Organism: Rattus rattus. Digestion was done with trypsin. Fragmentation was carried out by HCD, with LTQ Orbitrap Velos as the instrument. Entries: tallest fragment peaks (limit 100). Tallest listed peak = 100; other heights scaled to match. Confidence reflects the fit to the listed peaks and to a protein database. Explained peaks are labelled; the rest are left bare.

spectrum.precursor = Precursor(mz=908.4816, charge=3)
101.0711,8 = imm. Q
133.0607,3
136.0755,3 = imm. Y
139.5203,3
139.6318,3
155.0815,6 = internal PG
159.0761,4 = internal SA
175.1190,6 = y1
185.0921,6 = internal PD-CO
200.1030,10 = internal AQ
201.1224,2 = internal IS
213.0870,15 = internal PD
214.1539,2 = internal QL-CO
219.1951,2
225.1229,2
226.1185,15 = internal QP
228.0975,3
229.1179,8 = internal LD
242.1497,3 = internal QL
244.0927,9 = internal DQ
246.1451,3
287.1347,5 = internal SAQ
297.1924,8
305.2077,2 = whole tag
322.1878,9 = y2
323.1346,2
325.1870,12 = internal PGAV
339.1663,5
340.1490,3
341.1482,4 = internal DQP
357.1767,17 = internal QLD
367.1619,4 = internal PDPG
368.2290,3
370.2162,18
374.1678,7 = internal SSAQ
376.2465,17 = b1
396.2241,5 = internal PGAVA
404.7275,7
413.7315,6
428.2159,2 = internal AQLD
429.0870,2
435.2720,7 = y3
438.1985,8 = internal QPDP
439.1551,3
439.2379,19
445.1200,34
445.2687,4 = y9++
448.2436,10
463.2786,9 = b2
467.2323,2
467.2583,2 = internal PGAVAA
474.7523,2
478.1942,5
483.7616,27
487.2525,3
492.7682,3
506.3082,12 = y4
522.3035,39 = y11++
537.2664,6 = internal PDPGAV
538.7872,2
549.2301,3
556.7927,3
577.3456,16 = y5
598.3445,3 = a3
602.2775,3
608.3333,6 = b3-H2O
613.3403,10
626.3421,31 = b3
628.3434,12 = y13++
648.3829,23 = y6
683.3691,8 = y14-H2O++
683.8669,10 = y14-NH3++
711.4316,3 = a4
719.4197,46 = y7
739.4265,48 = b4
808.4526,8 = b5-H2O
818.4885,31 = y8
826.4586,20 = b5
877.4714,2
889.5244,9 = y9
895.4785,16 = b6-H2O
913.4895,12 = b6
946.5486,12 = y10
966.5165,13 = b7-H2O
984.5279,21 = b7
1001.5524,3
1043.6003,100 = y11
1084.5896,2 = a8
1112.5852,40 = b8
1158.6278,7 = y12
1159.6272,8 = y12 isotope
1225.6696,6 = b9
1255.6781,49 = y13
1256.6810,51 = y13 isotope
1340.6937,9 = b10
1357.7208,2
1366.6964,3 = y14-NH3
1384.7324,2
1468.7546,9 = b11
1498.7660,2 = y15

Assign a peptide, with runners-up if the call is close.
[+304.2054]-ASYISSAQLDQPDPGAVAAAAIFR
Confidence: 0.99